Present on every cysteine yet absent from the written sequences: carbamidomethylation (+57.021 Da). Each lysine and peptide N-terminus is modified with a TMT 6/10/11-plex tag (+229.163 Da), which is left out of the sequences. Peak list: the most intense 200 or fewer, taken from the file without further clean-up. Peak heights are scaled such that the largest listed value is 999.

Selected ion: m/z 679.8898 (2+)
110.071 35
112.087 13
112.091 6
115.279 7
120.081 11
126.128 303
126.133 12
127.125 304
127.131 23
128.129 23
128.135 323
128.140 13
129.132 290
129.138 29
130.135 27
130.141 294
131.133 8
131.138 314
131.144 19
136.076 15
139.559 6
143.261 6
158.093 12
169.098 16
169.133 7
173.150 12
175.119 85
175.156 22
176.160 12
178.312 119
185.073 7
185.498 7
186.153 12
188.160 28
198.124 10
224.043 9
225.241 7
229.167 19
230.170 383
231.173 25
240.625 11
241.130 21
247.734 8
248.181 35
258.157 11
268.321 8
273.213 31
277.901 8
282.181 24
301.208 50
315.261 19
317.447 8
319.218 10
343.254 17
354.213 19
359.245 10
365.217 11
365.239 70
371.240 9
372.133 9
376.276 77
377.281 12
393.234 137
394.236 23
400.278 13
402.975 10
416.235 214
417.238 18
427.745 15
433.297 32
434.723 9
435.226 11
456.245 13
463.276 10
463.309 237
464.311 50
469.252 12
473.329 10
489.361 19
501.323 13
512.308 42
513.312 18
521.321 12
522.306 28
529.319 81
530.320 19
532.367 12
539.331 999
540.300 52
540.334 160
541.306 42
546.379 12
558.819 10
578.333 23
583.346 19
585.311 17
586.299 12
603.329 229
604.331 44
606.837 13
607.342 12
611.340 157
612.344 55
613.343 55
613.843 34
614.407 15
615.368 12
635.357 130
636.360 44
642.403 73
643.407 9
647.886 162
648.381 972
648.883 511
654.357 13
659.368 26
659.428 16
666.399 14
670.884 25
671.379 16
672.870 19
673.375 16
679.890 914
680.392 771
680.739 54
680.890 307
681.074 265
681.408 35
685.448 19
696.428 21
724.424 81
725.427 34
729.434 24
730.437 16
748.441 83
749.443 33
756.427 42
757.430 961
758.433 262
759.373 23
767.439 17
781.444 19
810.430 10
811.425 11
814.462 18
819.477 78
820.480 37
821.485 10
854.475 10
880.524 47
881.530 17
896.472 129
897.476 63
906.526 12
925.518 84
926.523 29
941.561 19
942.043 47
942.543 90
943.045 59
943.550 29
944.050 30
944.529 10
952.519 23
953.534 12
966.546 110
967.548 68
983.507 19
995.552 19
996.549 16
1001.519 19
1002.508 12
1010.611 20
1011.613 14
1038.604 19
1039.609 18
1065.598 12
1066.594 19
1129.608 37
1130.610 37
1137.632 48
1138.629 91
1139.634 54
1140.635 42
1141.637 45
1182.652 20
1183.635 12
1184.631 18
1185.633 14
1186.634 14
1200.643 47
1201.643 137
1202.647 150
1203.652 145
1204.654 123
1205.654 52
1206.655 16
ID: YFAIGDSK
Chance of being right: 0.99
Precursor mass error: +0.2 ppm
Share of listed intensity explained: 43%
Observed mass: 1357.765 Da
Assignments: 376.276 -> y(1); 463.309 -> y(2); 578.333 -> y(3); 635.357 -> y(4); 748.441 -> y(5); 819.477 -> y(6); 966.546 -> y(7); 393.234 -> b(1); 540.300 -> b(2); 611.340 -> b(3); 724.424 -> b(4); 781.444 -> b(5); 896.472 -> b(6); 983.507 -> b(7); 365.239 -> a(1); 512.308 -> a(2); 583.346 -> a(3); 696.428 -> a(4); 670.884 -> p-H2O 2+; 679.890 -> p 2+; 120.081 -> Imm-F; 136.076 -> Imm-Y; 230.170 -> intact tag; 126.128 -> reporter ion; 126.133 -> reporter ion; 127.125 -> reporter ion; 127.131 -> reporter ion; 128.129 -> reporter ion; 128.135 -> reporter ion; 128.140 -> reporter ion; 129.132 -> reporter ion; 129.138 -> reporter ion; 130.135 -> reporter ion; 130.141 -> reporter ion; 131.133 -> reporter ion; 131.138 -> reporter ion; 131.144 -> reporter ion; 231.173 -> intact tag isotope; 377.281 -> y(1) isotope; 394.236 -> b(1) isotope; 464.311 -> y(2) isotope; 513.312 -> a(2) isotope; 612.344 -> b(3) isotope; 636.360 -> y(4) isotope; 680.392 -> p 2+ isotope; 680.890 -> p 2+ 2nd isotope; 725.427 -> b(4) isotope; 749.443 -> y(5) isotope; 820.480 -> y(6) isotope; 821.485 -> y(6) 2nd isotope; 897.476 -> b(6) isotope; 967.548 -> y(7) isotope

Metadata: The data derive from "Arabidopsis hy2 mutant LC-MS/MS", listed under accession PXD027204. The sample is from Arabidopsis thaliana. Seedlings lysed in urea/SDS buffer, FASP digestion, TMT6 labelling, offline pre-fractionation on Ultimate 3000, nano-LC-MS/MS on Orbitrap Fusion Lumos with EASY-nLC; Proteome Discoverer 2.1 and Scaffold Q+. Experimental condition: strain: Col-4; material: seedlings; genotype: wild type; medium: half-strength Murashige and Skoog, 1% sucrose, agar; fraction: 5. Proteins were subjected to digestion with trypsin. Instrument = Orbitrap Fusion Lumos; fragmentation = HCD.